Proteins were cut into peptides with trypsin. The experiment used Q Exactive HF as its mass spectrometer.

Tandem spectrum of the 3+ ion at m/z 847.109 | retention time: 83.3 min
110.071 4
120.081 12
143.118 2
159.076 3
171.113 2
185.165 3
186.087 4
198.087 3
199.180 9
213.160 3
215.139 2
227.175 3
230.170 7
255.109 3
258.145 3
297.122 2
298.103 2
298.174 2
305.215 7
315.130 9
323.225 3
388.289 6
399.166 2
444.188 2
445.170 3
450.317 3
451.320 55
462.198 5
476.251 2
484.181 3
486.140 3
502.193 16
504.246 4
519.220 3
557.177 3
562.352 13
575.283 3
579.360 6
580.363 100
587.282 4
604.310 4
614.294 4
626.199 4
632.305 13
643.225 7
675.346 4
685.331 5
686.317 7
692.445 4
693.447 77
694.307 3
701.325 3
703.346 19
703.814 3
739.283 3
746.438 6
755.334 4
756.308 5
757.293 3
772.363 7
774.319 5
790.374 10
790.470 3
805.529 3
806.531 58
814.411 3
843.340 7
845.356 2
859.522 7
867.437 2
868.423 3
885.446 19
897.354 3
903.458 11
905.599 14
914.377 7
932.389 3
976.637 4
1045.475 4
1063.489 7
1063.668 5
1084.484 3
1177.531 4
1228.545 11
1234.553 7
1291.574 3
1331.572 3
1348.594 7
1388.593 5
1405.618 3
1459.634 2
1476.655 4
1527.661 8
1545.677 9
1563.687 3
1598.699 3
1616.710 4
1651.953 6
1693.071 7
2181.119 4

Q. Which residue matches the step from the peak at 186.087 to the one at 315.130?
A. The residue matching the gap of 129.043 is glutamate (E), residue mass 129.043.

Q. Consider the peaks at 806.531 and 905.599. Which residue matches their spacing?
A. The separation is 99.068, consistent with valine (V) at residue mass 99.068.

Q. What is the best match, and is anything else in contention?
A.
#1 QGEFGLASIC(cam)NGGGGASAVLIEK(tmtpro)	very high, 99%

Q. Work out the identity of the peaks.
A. 120.08 [immonium F], 143.12 [int(GL-CO)], 159.08 [int(AS)], 171.11 [int(GL)], 185.17 [int(VL-CO)], 186.09 [b2], 199.18 [int(LI-CO)], 213.16 [int(VL)], 227.18 [int(LI)], 258.15 [int(SAV)], 297.12 [b3-H2O], 298.10 [b3-NH3], 305.22 [tag ion], 315.13 [b3], 444.19 [b4-H2O], 445.17 [b4-NH3], 451.32 [y1], 462.20 [b4], 502.19 [b5-NH3], 519.22 [b5], 562.35 [y2-H2O], 580.36 [y2], 604.31 [a6], 614.29 [b6-H2O], 632.31 [b6], 675.35 [a7], 685.33 [b7-H2O], 686.32 [b7-NH3], 693.45 [y3], 703.35 [b7], 772.36 [b8-H2O], 790.37 [b8], 806.53 [y4], 885.45 [b9-H2O], 903.46 [b9], 905.60 [y5], 976.64 [y6], 1045.48 [b10-H2O], 1063.49 [b10], 1063.67 [y7], 1177.53 [b11], 1234.55 [b12], 1291.57 [b13], 1331.57 [b14-NH3], 1348.59 [b14], 1388.59 [b15-NH3], 1405.62 [b15], 1459.63 [b16-NH3], 1476.66 [b16], 1545.68 [b17-H2O], 1563.69 [b17], 1616.71 [b18-H2O]

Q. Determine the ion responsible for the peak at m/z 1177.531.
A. That peak, m/z 1177.531, is b11: the first 11 residues (QGEFGLASICN), charge 1+.

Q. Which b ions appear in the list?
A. b2, b3, b4, b5, b6, b7, b8, b9, b10, b11, b12, b13, b14, b15, b16 and b17.

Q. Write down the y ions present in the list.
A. y1, y2, y3, y4, y5, y6 and y7.